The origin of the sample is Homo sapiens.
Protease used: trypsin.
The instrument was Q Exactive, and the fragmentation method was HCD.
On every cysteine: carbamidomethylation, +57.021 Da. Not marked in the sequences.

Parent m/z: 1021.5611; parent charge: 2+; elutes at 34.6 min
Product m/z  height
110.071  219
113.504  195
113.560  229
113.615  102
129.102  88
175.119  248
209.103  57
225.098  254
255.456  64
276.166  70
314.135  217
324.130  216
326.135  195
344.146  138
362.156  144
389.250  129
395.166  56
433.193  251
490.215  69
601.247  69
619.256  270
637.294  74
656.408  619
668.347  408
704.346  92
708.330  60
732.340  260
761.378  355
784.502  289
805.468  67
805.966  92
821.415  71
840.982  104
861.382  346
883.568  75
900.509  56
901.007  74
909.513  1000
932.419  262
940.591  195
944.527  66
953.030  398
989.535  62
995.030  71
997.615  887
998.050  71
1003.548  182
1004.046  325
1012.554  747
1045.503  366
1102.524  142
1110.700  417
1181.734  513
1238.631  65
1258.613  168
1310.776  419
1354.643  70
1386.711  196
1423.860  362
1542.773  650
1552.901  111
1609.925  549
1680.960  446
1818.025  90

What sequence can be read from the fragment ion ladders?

Given a precursor m/z of 1021.5611 and a charge of 2+, the neutral mass equals 2041.108 Da.

The y series goes from the C-terminus, and its starting value is water plus a proton (19.018):
y1 175.119: +156.101 = R
y2 276.166: +101.047 = T
y3 389.250: +113.084 = L/I
y? 656.408: +267.158 = an unassigned stretch
y? 784.502: +128.094 = K
y? 883.568: +99.066 = V
y? 940.591: +57.023 = G
y? 997.615: +57.024 = G
y? 1110.700: +113.085 = L/I
y? 1181.734: +71.034 = A
y? 1310.776: +129.042 = E
y? 1423.860: +113.084 = L/I
y? 1552.901: +129.041 = E
y? 1609.925: +57.024 = G
y? 1680.960: +71.035 = A
y? 1818.025: +137.065 = H
Subtracting the last y ion from MH+: 224.09 = a mass that would fit H + S

b ladder (N-terminus first), start = proton (1.007):
b2 225.098: +224.091 = a mass that would fit H + S
b3 362.156: +137.058 = H
b4 433.193: +71.037 = A
b5 490.215: +57.022 = G
b6 619.256: +129.041 = E
b7 732.340: +113.084 = L/I
b8 861.382: +129.042 = E
b9 932.419: +71.037 = A
b10 1045.503: +113.084 = L/I
b11 1102.524: +57.021 = G
b? 1258.613: +156.089 = a mass that would fit R, or G + V
b? 1386.711: +128.098 = K

Result: [gap 224.091]HAGELEALGGVK[gap 267.158]LTR, incomplete where a mass is shown. Any L could be I.

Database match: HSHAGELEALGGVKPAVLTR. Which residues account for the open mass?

- HS: calculated 224.091, observed 224.091
- PAV: calculated 267.158, observed 267.158
The peptide's calculated mass is 2041.107 Da.

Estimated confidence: almost certain
Ion assignments:
909.513,y18^2+
997.615,y10
1012.554,parent-18^2+
656.408,y6
1609.925,y16
1181.734,y12
1680.960,y17
1310.776,y13
1110.700,y11
953.030,y19^2+
1045.503,b10
1423.860,y14
861.382,b8
784.502,y7
619.256,b6
932.419,b9
732.340,b7
225.098,b2
433.193,b4
175.119,y1
110.071,Imm-H
1386.711,b14
940.591,y9
1258.613,b13
362.156,b3
1102.524,b11
344.146,b3-18
389.250,y3
1552.901,y15
840.982,y17^2+
805.966,y16^2+ iso1
704.346,a7
1818.025,y18
883.568,y8
901.007,y18-17^2+
276.166,y2
601.247,b6-18
490.215,b5
805.468,y16^2+
209.103,int HA
395.166,int HAGE
900.509,y18-18^2+